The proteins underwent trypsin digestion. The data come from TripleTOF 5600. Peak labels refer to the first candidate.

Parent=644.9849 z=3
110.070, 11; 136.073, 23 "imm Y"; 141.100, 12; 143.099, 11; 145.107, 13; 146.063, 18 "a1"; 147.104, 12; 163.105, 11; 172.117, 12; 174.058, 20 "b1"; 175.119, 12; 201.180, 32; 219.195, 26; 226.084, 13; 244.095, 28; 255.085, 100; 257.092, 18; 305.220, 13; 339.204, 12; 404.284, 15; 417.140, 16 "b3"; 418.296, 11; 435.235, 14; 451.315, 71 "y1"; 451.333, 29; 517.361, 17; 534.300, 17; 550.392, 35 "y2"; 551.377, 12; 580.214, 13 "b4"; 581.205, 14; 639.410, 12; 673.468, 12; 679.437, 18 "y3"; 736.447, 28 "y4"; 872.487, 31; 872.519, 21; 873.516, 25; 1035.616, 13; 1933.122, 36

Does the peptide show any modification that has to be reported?
Yes, specifically acetylation on the N-terminus and an iTRAQ 8-plex tag on K13.

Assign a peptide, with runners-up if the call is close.
[Acetyl]-MENYLNENFGEVK[iTRAQ8plex] (99%)

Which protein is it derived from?
Calcium-transporting ATPase (Ahy_A07g033127, A0A445C8K9), residues 1 to 13.